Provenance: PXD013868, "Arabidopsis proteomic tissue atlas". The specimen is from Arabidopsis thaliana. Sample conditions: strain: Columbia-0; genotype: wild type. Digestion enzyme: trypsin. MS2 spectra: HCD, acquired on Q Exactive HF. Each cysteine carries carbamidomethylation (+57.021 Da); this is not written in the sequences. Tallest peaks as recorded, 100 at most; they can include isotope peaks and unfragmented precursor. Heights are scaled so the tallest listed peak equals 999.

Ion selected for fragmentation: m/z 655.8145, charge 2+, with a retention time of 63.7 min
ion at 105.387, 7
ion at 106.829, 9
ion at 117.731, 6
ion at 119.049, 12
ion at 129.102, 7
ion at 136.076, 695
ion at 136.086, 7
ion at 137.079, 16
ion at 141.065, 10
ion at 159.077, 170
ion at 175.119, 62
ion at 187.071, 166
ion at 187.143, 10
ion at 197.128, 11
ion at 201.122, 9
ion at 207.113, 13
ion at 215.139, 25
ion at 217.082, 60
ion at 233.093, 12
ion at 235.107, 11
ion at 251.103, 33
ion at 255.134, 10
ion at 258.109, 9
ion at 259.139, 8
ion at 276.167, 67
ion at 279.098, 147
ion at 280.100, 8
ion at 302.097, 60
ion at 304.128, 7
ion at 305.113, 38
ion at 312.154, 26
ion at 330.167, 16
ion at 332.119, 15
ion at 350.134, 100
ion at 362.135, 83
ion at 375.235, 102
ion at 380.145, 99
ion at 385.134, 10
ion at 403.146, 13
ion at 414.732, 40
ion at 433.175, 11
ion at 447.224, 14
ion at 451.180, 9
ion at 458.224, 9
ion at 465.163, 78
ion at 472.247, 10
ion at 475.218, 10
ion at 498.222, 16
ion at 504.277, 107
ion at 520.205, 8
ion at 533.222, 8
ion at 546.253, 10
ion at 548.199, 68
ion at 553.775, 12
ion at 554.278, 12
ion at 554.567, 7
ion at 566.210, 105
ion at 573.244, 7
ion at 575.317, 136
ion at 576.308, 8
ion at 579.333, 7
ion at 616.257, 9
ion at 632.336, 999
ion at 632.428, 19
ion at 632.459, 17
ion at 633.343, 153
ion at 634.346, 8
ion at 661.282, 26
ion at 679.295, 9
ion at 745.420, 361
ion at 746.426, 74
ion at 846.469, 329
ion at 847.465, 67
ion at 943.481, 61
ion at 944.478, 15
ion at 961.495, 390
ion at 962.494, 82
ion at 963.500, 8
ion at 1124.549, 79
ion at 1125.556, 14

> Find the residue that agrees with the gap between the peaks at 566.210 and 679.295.
The residue mass of leucine or isoleucine (L/I) is 113.084, which matches the gap of 113.085.

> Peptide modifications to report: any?
The answer is no.

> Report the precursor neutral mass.
Using (m/z − 1.00728) × 2, the mass is 1309.614 Da.

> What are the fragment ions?
136.08 imm Y; 137.08 imm Y+i; 159.08 a(2); 175.12 y(1); 187.07 b(2); 187.14 TL-CO internal; 197.13 TL-H2O internal; 201.12 VT internal; 207.11 AY-CO internal; 215.14 TL internal; 217.08 DT internal; 235.11 AY internal; 251.10 YD-CO internal; 258.11 GAE internal; 259.14 y(2)-NH3; 276.17 y(2); 279.10 YD internal; 280.10 YD internal+i; 312.15 DTL-H2O internal; 330.17 DTL internal; 350.13 b(3); 362.14 YDT-H2O internal; 375.24 y(3); 380.15 YDT internal; 414.73 y(8)-H2O^2; 451.18 AYDT internal; 465.16 b(4); 472.25 y(9)-H2O^2; 504.28 y(4); 548.20 b(5)-H2O; 553.78 y(10)-H2O^2; 554.28 y(10)-H2O^2+i; 566.21 b(5); 575.32 y(5); 632.34 y(6); 633.34 y(6)+i; 634.35 y(6)+2i; 661.28 b(6)-H2O; 679.30 b(6); 745.42 y(7); 746.43 y(7)+i; 846.47 y(8); 847.47 y(8)+i; 943.48 y(9)-H2O; 944.48 y(9)-H2O+i; 961.50 y(9); 962.49 y(9)+i; 963.50 y(9)+2i; 1124.55 y(10); 1125.56 y(10)+i

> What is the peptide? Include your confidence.
DAYDTLGAEVTR - confident, 99%